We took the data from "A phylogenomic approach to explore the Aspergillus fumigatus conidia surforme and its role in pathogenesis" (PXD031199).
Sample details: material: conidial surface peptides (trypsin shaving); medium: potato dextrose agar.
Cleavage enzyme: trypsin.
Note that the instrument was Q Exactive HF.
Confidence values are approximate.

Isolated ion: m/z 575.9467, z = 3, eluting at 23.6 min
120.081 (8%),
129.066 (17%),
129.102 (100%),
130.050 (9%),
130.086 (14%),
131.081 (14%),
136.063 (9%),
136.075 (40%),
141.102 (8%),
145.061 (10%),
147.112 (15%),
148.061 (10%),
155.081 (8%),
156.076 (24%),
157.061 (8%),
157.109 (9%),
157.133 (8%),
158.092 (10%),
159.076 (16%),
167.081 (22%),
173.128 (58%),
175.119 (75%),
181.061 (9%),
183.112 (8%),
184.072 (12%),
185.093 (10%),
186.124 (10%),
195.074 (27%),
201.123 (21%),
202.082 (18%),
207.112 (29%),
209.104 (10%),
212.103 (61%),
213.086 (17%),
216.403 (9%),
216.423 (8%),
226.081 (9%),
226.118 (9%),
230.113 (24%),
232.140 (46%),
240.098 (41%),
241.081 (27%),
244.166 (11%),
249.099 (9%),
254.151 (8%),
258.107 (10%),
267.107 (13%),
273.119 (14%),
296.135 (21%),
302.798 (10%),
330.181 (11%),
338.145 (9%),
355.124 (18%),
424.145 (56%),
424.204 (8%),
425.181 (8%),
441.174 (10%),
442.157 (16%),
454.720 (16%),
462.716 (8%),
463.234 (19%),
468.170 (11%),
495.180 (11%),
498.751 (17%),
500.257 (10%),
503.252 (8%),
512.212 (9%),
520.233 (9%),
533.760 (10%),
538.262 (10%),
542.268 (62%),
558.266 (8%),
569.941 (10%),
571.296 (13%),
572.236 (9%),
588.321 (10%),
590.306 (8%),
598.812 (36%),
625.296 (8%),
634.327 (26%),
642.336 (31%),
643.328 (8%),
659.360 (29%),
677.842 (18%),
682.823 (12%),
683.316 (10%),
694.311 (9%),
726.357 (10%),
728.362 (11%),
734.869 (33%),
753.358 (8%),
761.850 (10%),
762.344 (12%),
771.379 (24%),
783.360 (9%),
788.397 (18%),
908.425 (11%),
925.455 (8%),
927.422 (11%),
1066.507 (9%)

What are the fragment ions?
y1-H2O at 157.109, y1-NH3 at 158.092, y1 at 175.119, a2 at 230.113, b2-H2O at 240.098, b2-NH3 at 241.081, b2 at 258.107, int. NSA at 273.119, int. SAH at 296.135, y6++ at 330.181, int. AHE at 338.145, b3-NH3 at 355.124, b4-H2O at 441.174, b4-NH3 at 442.157, y8-NH3++ at 454.720, y8++ at 463.234, y9++ at 498.751, y4-NH3 at 500.257, b5-H2O at 512.212, y10-NH3++ at 533.760, y10++ at 542.268, parent-H2O+++ at 569.941, y5-NH3 at 571.296, y5 at 588.321, y11-NH3++ at 590.306, y11++ at 598.812, b6-H2O at 625.296, y12++ at 634.327, y6-NH3 at 642.336, y6 at 659.360, y13++ at 677.842, y14-NH3++ at 726.357, y14++ at 734.869, y7-NH3 at 771.379, b8-H2O at 783.360, y7 at 788.397, y8-NH3 at 908.425, y8 at 925.455, y10-NH3 at 1066.507

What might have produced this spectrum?
QENSAISAHEAAGRER
ID confidence: 0.99